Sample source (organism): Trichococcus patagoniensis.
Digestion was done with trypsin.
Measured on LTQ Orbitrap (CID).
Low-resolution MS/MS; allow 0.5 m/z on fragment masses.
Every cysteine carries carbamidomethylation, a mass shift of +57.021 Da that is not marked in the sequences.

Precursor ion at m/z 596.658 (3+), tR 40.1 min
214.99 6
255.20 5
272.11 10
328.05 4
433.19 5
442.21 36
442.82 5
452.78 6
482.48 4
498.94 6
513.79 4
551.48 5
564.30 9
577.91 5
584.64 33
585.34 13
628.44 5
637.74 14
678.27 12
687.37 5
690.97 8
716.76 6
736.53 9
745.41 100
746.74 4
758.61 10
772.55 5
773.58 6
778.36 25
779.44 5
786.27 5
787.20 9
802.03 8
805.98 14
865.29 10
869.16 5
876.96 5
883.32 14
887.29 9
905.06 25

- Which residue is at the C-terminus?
  Residue: arginine (R).

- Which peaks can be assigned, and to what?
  {"y2": 272.11, "y4": 498.94, "y7": 786.27, "y8": 883.32, "y8²⁺": 442.21, "y11²⁺": 637.74, "y12²⁺": 687.37, "y14²⁺": 787.20, "b2": 214.99, "b7": 805.98, "b8": 905.06, "b14²⁺": 758.61, "y8-H2O": 865.29, "y8-H2O²⁺": 433.19, "y10-H2O²⁺": 564.30, "y12-H2O²⁺": 678.27, "b8-H2O": 887.29, "y14-H2O²⁺ or a7": 778.36}

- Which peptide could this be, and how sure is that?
  TLSLVEYVPTEGNIPR (confident)

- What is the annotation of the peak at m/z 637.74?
  What appears at m/z 637.74 is y11²⁺, namely the last 11 residues (EYVPTEGNIPR), charge 2+.

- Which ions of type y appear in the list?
  y2, y4, y7, y8, y11, y12 and y14.

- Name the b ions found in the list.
  b2, b7, b8 and b14.

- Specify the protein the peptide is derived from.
  6-phosphogluconolactonase (C8U37_105129, A0A2T5IN36), residues 278 to 293.